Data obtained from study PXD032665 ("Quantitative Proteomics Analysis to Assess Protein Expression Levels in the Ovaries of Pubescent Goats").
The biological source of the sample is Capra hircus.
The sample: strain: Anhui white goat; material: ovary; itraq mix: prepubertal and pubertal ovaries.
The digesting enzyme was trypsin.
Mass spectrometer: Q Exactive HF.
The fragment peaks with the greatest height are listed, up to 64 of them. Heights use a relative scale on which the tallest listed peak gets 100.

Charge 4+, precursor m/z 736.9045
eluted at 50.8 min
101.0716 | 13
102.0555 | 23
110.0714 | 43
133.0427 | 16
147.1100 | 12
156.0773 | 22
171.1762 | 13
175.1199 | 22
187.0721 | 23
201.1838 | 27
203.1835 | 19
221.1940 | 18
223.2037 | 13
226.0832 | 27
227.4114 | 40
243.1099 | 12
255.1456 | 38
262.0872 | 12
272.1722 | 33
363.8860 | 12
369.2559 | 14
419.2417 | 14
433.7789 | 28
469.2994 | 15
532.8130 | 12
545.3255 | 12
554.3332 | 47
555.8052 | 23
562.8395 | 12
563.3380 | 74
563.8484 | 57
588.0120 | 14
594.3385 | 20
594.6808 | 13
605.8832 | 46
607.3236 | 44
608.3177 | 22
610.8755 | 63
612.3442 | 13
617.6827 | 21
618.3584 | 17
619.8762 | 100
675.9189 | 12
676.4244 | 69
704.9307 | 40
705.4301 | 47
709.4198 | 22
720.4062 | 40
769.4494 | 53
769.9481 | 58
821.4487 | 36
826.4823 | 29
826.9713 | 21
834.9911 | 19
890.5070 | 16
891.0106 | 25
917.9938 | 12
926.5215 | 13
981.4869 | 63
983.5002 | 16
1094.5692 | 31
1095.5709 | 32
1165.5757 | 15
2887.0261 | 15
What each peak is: Q immonium = 101.0716 | E immonium = 102.0555 | C(cam) immonium = 133.0427 | y1 = 175.1199 | int. GE = 187.0721 | int. NQ = 243.1099 | y2-NH3 = 255.1456 | int. C[Carbamidomethyl]T = 262.0872 | y2 = 272.1722 | b1++ = 369.2559 | y3 = 419.2417 | b2++ = 433.7789 | b3++ = 469.2994 | b5-H2O++ = 554.3332 | b5++ = 563.3380 | y5 = 607.3236 | b6-H2O++ = 610.8755 | b6++ = 619.8762 | b7++ = 676.4244 | b8++ = 704.9307 | b8++ isotope = 705.4301 | y6 = 720.4062 | b9++ = 769.4494 | b9++ isotope = 769.9481 | y7 = 821.4487 | b10++ = 826.4823 | b11++ = 890.5070 | b11++ isotope = 891.0106 | y8 = 981.4869 | y9 = 1094.5692 | y9 isotope = 1095.5709
Putative IDs: {"[iTRAQ8plex]-K[iTRAQ8plex]EATSLLGENQALC[Carbamidomethyl]TITSFPR": 0.99}
PTMs: an iTRAQ 8-plex tag on the N-terminus, an iTRAQ 8-plex tag on K1 and carbamidomethylation on C14
Molecular formula: C114[13C]14H214N34[15N]2O40S
Mass error: -2.0 ppm
Share of listed intensity explained: 63%
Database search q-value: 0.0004
Measured neutral mass: 2943.589 Da